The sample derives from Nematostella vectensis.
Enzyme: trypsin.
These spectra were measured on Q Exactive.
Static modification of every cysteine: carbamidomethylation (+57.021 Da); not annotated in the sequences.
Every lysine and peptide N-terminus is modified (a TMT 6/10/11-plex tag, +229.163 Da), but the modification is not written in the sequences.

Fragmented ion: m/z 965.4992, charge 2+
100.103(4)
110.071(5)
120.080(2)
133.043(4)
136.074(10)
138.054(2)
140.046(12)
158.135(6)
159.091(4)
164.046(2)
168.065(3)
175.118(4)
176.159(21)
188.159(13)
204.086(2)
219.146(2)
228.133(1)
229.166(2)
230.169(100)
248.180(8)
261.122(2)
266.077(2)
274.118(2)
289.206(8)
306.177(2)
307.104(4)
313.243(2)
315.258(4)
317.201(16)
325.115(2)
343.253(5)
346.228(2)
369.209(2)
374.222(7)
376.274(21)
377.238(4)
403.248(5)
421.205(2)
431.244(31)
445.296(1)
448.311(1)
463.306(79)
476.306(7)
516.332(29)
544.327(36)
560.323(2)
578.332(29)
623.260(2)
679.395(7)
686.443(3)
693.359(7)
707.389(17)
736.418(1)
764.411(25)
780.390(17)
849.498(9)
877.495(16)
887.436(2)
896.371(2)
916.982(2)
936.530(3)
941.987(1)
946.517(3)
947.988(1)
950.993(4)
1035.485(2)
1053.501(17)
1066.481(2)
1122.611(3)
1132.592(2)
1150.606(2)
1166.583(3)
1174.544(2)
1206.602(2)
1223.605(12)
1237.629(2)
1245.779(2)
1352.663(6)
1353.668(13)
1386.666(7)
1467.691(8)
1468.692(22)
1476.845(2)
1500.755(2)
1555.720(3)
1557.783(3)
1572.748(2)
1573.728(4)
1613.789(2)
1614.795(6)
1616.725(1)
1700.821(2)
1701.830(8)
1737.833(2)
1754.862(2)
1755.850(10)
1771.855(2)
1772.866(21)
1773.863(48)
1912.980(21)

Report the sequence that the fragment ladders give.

Precursor m/z 965.4992 at 2+ works out to 1928.984 Da neutral mass.

y-ion series, C-terminus onward, starting at 19.018 (water plus a proton):
y1 376.274: +357.256 = K(+229.16)
y2 463.306: +87.032 = S
y3 578.332: +115.026 = D
y4 693.359: +115.027 = D
y5 780.390: +87.031 = S
y7 1053.501: +273.111 = possibly C(+57.02) + L/I, or S + W (order not shown)
y8 1166.583: +113.082 = L/I
y9 1223.605: +57.022 = G
y10 1386.666: +163.061 = Y
y(n) 1613.789: +227.123 = possibly A + R, or L/I + N, or Q + V (order not shown)
Interval from the last y ion to the full peptide (MH+): 316.20 = S with the terminal +229.16

b ladder from the N-terminus, baseline proton = 1.007:
b1 317.201: +316.194 = S with the terminal +229.16
b2 374.222: +57.021 = G
b3 431.244: +57.022 = G
b4 544.327: +113.083 = L/I
b5 707.389: +163.062 = Y
b6 764.411: +57.022 = G
b7 877.495: +113.084 = L/I
b9 1150.606: +273.111 = possibly C(+57.02) + L/I, or S + W (order not shown)
b10 1237.629: +87.023 = S
b11 1352.663: +115.034 = D
b12 1467.691: +115.028 = D
Step from the final b ion to the whole peptide (MH+ - H2O): 444.29 = possibly K(+229.16) + S (order not shown)

Combined: SGGLYGL(273.111 Da)SDDSK. These steps give only the mass of each gap. Any L could be I.

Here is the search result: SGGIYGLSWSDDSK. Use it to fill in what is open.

SW weighs 273.111, for the gap of 273.111.
Its calculated mass is 1928.989 Da, and the precursor gives 1928.984.

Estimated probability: 0.99
What each peak is: imm(Y) = 136.074, imm(W) = 159.091, int GGI = 228.133, intact tag = 230.169, int SW = 274.118, a1 = 289.206, b1 = 317.201, a2 = 346.228, b2 = 374.222, y1 = 376.274, a3 = 403.248, int YGLS = 421.205, b3 = 431.244, y2-H2O = 445.296, y2 = 463.306, a4 = 516.332, b4 = 544.327, y3-H2O = 560.323, y3 = 578.332, a5 = 679.395, y4 = 693.359, b5 = 707.389, a6 = 736.418, b6 = 764.411, y5 = 780.390, a7 = 849.498, b7 = 877.495, b8-H2O = 946.517, y7-H2O = 1035.485, y7 = 1053.501, a9 = 1122.611, b9-H2O = 1132.592, b9 = 1150.606, y8 = 1166.583, y9 = 1223.605, b10 = 1237.629, b11 = 1352.663, y10 = 1386.666, b12 = 1467.691, y13 = 1613.789